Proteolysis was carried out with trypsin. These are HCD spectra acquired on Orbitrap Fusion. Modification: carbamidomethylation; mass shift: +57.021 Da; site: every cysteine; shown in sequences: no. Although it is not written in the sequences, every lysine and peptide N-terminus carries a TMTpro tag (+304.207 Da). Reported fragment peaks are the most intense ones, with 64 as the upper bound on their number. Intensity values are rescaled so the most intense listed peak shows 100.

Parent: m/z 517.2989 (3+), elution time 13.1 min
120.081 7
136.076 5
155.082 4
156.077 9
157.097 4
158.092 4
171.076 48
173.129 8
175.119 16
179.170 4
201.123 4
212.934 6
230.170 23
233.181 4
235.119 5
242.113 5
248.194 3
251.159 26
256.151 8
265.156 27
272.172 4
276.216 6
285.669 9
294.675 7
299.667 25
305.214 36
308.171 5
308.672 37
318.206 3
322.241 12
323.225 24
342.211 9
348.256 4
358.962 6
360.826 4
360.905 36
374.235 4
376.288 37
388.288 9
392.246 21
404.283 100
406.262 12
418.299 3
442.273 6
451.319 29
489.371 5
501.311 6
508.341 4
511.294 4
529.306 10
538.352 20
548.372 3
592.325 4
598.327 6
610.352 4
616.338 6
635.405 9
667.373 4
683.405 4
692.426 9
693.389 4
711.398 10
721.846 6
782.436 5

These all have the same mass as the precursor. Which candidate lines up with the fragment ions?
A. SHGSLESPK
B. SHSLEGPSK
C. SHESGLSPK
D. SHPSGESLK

Option B, SHSLEGPSK. Ion types: b and y; matched: 8 for A, 11 for B, 8 for C and 5 for D.

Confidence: 0.99
Fragment assignments:
- 242.113: int. GPS
- 256.151: b2-H2O++
- 265.156: b2++
- 299.667: b3-H2O++
- 305.214: whole tag
- 308.672: b3++
- 318.206: y3++
- 392.246: b1
- 451.319: y1
- 501.311: a2
- 511.294: y7++
- 529.306: b2
- 538.352: y2
- 598.327: b3-H2O
- 616.338: b3
- 635.405: y3
- 692.426: y4